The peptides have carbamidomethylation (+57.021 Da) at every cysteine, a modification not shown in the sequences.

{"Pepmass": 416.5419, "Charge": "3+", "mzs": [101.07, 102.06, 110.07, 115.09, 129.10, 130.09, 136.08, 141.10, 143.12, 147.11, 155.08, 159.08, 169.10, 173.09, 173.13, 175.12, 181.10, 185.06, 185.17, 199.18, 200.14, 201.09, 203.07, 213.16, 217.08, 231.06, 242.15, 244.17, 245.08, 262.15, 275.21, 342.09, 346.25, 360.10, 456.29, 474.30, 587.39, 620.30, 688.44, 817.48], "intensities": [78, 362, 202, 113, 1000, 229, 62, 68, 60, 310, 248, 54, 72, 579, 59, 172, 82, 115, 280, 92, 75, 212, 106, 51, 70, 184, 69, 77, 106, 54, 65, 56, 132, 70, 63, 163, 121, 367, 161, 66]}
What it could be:
1) AEDDETLQAKK - almost certain, 99%
PTMs: none | Monoisotopic mass: 1246.6041 Da | Precursor error: -0.2 ppm | Matched intensity: 56% | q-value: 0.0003 | Protein: Treacle protein (Tcof1, O08784) | Protein positions: 65-75 | Organism: Mus musculus | Measured neutral mass: 1246.604 Da
Annotation: 101.07 -> imm(Q), 102.06 -> imm(E), 129.10 -> y1-H2O, 130.09 -> y1-NH3, 147.11 -> y1, 173.09 -> a2, 201.09 -> b2, 275.21 -> y2, 342.09 -> int. EDD-H2O, 346.25 -> y3, 360.10 -> int. EDD, 456.29 -> y4-H2O, 474.30 -> y4, 587.39 -> y5, 688.44 -> y6, 817.48 -> y7

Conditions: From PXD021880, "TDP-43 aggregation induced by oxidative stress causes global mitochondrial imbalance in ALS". Taxonomy: Mus musculus. Peptides were generated by digestion with trypsin. Data were collected on Q Exactive HF. The software merged each recognised isotope cluster into one peak at charge 1.